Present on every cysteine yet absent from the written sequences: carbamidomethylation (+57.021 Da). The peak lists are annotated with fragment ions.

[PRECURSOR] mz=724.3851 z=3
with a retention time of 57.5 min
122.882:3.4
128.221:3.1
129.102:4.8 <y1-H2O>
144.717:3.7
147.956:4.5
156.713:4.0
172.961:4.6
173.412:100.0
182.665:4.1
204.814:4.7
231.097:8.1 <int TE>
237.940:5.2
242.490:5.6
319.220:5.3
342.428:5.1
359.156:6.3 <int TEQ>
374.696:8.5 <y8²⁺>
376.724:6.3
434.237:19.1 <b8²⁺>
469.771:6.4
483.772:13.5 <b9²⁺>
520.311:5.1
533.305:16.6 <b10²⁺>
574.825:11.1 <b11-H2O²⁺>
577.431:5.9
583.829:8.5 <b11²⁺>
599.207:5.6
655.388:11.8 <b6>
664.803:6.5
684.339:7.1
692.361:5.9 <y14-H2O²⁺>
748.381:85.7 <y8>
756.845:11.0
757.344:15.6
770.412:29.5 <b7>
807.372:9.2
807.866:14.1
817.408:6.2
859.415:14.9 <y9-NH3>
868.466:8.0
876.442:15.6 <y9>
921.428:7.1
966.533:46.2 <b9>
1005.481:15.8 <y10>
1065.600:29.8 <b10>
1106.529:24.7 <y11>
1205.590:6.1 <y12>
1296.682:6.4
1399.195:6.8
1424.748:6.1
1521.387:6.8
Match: SNRVVVDPVVTEQPSTSSAAK (good, 90%)
Molecular formula: C91H155N27O34 | Share of listed intensity explained: 57% | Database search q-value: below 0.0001 | Taxon: Homo sapiens

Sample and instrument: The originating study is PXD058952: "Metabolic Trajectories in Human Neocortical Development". The sample derives from Homo sapiens. Reduction/alkylation, S-trap trypsin digestion; EASY-nanoLC with 50 cm C18 column, 80 min gradient; Orbitrap Fusion; DDA (HCD) for spectral library, DIA with 40 variable windows for samples. The peptides result from digestion with trypsin. Instrument and fragmentation method: Orbitrap Fusion, HCD.